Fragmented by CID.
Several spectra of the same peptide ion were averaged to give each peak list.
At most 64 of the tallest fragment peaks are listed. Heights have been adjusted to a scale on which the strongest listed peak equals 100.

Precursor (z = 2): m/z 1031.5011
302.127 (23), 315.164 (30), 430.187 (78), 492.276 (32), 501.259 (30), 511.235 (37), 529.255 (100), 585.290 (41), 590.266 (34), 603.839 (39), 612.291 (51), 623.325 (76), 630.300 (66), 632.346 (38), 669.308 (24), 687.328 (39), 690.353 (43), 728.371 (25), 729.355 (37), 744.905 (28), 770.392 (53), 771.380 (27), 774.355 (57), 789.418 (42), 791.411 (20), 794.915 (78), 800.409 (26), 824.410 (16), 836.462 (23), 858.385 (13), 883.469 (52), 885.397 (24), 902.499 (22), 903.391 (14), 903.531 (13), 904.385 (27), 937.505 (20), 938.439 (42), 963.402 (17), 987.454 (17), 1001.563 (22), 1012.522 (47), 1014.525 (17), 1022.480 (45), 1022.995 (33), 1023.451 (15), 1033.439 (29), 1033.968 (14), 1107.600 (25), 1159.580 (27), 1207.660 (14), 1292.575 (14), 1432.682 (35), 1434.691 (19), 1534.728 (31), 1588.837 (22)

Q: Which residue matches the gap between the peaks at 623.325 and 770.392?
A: The observed gap, 147.067, agrees with the residue mass of phenylalanine (F), 147.068.

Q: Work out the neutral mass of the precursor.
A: The calculation (m/z − 1.00728) × 2 returns 2060.988 Da.

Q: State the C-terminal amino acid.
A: Residue: arginine (R).

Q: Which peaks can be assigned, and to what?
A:
623.325 y5
770.392 y6
883.469 y7
1012.522 y8
1159.580 y9
1432.682 y12
938.439 y16++
315.164 b3
430.187 b4
529.255 b5
630.300 b6
687.328 b7
774.355 b8
903.391 b9
1292.575 b12
511.235 b5-H2O
612.291 b6-H2O
669.308 b7-H2O
885.397 b9-H2O
1033.439 b10-NH3
501.259 a5
1022.480 prec-H2O++
1022.995 prec-H2O++ 13C

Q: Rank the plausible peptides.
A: SVQDVTGSEFELFMGFLR
Posterior probability: 0.99

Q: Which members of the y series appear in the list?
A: y5, y6, y7, y8, y9, y12 and y16.

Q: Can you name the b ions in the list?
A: b3, b4, b5, b6, b7, b8, b9 and b12.